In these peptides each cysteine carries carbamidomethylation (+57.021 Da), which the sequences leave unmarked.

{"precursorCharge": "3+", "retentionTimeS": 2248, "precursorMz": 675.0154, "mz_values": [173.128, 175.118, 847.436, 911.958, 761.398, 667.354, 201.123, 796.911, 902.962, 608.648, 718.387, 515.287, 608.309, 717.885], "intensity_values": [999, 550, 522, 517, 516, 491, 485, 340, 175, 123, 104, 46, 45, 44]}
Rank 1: SLETASTPHTTRPEPSRR
Reliability: 90%
Chemical formula: C83H139N29O30
Calculated mass: 2022.0243 Da
Error: +0.1 ppm
Share of listed intensity explained: 94%
Source protein: tRNA-dihydrouridine(20/20a) synthase (dusA, Q88KX0)
Measured neutral mass: 2022.024 Da
Ions assigned: a2 (173.128) | y1 (175.118) | y15++ (847.436) | y16++ (911.958) | y13++ (761.398) | y11++ (667.354) | b2 (201.123) | y14++ (796.911) | y16-H2O++ (902.962) | y16+++ (608.309) | y12++ (717.885)

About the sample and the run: The sample is from Pseudomonas putida KT2440. Recorded for this sample: strain: PaW85 (KT2440 isogenic); material: whole cells; genotype: wild type; medium: M9 glucose + casamino acids; time: mid-log phase. Enzyme used for proteolysis: trypsin. Spectra were acquired on LTQ Orbitrap XL.